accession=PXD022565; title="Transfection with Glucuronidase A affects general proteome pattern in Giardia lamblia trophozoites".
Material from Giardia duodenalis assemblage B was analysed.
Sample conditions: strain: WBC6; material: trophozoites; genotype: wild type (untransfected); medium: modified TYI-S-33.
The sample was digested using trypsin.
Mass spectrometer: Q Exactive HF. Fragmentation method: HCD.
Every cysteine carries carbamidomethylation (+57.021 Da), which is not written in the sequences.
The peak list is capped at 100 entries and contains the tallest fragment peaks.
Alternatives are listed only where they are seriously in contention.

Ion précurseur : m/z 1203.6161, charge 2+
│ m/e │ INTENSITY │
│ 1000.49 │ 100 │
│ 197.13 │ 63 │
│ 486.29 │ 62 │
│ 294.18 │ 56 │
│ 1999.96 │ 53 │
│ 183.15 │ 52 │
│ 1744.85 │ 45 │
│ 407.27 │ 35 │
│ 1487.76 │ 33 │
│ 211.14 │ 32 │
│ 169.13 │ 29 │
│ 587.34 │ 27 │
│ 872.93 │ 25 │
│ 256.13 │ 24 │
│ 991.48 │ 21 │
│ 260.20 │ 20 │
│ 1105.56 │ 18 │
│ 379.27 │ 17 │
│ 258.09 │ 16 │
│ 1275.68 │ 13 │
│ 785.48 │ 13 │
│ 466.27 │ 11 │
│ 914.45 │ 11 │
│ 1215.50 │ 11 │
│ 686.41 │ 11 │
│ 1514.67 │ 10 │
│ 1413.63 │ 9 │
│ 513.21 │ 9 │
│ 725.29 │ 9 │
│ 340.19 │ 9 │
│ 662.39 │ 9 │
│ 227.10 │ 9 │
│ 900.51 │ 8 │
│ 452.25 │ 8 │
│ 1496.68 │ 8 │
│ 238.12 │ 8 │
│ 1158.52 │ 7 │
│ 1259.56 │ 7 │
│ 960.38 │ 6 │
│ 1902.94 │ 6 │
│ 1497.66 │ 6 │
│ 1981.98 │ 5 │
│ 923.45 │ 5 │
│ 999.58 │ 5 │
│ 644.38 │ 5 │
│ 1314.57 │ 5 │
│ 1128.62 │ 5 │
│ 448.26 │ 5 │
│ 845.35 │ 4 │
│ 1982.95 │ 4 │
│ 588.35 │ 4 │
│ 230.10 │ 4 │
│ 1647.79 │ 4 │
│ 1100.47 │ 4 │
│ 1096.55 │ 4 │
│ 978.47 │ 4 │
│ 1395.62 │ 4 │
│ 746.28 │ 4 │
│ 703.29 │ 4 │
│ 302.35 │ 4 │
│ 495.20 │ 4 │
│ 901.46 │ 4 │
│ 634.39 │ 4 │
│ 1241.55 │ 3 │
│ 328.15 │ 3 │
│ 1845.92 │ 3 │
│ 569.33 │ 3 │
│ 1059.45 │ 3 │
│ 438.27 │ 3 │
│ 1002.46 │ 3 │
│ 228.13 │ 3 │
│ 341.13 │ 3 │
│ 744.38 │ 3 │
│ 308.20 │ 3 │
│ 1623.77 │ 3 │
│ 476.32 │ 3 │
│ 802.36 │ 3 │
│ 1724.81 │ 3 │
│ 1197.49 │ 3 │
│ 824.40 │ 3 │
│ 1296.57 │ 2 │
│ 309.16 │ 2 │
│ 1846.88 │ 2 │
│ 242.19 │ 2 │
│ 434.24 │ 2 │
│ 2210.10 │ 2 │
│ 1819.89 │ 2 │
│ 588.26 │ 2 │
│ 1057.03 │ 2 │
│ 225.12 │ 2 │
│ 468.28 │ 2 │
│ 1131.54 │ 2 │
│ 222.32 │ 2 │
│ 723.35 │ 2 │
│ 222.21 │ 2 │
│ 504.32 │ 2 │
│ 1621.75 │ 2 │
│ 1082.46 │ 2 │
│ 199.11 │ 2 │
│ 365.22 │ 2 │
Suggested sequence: PVPIPGTPCPDFEVDVVTPELK
Est. probability: 0.99
Modified residues: only the fixed ones
Formula: C110H172N24O34S
Share of listed intensity explained: 85%
Neutral mass: 2405.218 Da
Matched peaks:
* 1000.49 = y18++
* 197.13 = b2+
* 486.29 = y4+
* 294.18 = b3+
* 1999.96 = y18+
* 183.15 = PI-CO internal
* 1744.85 = y15+
* 407.27 = b4+
* 1487.76 = y13+
* 211.14 = PI internal
* 169.13 = a2+
* 587.34 = y5+
* 872.93 = y15++
* 256.13 = PGT internal
* 991.48 = y18-H2O++
* 260.20 = y2+
* 1105.56 = y20++
* 379.27 = a4+
* 258.09 = PC internal
* 1275.68 = y11+
* 785.48 = y7+
* 466.27 = PIPGT internal
* 914.45 = y16-H2O++
* 686.41 = y6+
* 513.21 = PGTPC internal
* 340.19 = PEL internal
* 662.39 = b7+
* 227.10 = PE internal
* 900.51 = y8+
* 238.12 = PGT-H2O internal
* 1902.94 = y17+
* 1981.98 = y18-H2O+
* 923.45 = y16++
* 999.58 = y9+
* 644.38 = b7-H2O+
* 1128.62 = y10+
* 1982.95 = y18-NH3+
* 230.10 = PC-CO internal
* 1647.79 = y14+
* 1096.55 = y20-H2O++
* 746.28 = PCPDFE internal
* 703.29 = PDFEVD internal
* 901.46 = b9-H2O+
* 634.39 = a7+
* 328.15 = TPE internal
* 1845.92 = y16+
* 569.33 = y5-H2O+
* 744.38 = y13++
* 308.20 = PIP internal
* 476.32 = a5+
* 824.40 = y14++
* 242.19 = y2-H2O+
* 2210.10 = y20+
* 1819.89 = b17+
* 1057.03 = y19++
* 468.28 = y4-H2O+
* 1131.54 = b11+
* 504.32 = b5+
* 1621.75 = b15+
* 199.11 = TP internal
* 365.22 = PIPG internal